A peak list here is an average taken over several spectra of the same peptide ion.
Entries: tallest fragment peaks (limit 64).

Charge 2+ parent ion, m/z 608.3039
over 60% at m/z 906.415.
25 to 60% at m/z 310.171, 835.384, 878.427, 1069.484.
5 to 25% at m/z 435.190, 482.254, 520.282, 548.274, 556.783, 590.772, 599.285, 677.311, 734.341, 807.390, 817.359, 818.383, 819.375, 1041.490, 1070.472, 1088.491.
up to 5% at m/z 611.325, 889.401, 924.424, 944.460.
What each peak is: 310.171 -> y2 | 482.254 -> y4 | 944.460 -> y8 | 435.190 -> b3 | 548.274 -> b4 | 677.311 -> b5 | 734.341 -> b6 | 835.384 -> b7 | 906.415 -> b8 | 1069.484 -> b9 | 1041.490 -> y9-H2O | 817.359 -> b7-H2O | 889.401 -> b8-NH3 | 520.282 -> a4 | 807.390 -> a7 | 878.427 -> a8 | 599.285 -> precursor-H2O²⁺ | 1070.472 -> b9 13C
Best match: RDYIEGTAYK
Confidence in the match: 99%
Close rivals: none
Modified residues: none
Elemental formula: C54H82N14O18
Calculated mass: 1214.5932 Da
Matched intensity: 89%

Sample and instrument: The biological material was derived from Zea mays. Method used for fragmentation: CID.